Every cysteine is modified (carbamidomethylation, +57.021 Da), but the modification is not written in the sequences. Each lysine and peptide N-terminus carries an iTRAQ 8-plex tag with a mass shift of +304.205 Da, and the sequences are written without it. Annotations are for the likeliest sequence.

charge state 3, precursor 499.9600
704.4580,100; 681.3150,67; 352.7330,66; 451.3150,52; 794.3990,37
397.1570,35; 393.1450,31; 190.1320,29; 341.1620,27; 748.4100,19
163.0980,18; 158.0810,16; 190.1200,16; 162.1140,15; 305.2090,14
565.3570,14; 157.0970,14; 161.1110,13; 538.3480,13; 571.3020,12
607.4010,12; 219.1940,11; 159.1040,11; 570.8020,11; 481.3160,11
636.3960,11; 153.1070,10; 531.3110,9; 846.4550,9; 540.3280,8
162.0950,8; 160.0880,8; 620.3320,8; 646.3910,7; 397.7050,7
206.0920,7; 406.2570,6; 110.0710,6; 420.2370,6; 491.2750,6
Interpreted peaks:
451.32 y1 +K
607.40 y3 +GV
704.46 y4 +P
352.73 y4^2+
420.24 b1 +N(deam)
681.32 b3 +M(ox)N
794.40 b4 +L
157.10 GV internal
305.21 cleaved tag
Candidate: N(deam)M(ox)NLPGVK
Probability correct: 0.95
Other candidates: none in contention
Modified residues: deamidation on N1 and oxidation on M2
Molecular formula: C51[13C]14H112N16[15N]2O19S
Mass error: +6.6 ppm
Cleavages seen: 5 of 7
Protein: Pyruvate kinase (PK3, Q2TSW8)
Position in protein: 189-196
Measured neutral mass: 1496.858 Da
Order taken from the database: M2-N3, G6-V7

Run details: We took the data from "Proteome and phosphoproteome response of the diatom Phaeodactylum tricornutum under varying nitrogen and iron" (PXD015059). Source species: Phaeodactylum tricornutum. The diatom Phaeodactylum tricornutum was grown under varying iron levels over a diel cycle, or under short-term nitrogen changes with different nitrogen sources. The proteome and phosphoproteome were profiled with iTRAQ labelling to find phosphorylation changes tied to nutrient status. Conditions of this sample: material: cells. Enzyme: trypsin. The mass spectrometer used for acquisition was LTQ Orbitrap Velos.